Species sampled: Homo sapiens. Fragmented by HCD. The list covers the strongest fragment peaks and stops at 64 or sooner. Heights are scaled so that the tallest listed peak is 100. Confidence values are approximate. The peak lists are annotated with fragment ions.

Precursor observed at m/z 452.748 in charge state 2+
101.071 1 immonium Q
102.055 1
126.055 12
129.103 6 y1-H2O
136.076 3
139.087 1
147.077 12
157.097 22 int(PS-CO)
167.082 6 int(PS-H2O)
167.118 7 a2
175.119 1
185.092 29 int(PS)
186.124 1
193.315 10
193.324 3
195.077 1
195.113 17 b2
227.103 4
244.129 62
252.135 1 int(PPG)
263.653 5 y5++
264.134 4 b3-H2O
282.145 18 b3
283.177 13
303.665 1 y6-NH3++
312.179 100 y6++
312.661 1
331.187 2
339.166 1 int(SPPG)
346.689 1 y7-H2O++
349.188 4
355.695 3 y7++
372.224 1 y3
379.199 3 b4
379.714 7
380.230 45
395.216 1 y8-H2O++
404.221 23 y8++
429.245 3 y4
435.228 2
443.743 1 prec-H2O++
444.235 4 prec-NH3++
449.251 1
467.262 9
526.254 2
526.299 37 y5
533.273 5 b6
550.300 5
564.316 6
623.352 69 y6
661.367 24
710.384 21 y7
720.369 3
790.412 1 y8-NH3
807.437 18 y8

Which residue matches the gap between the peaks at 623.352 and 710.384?
It works out to 87.032, which fits serine (S) (residue mass 87.032).

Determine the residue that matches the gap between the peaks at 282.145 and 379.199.
Difference 97.054, in line with proline (P) (residue mass 97.053).

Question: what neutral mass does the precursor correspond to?
In daltons, 903.481, from (m/z − 1.00728) × 2.

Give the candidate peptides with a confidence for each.
1) PPSPPGQPK (almost certain, 99%)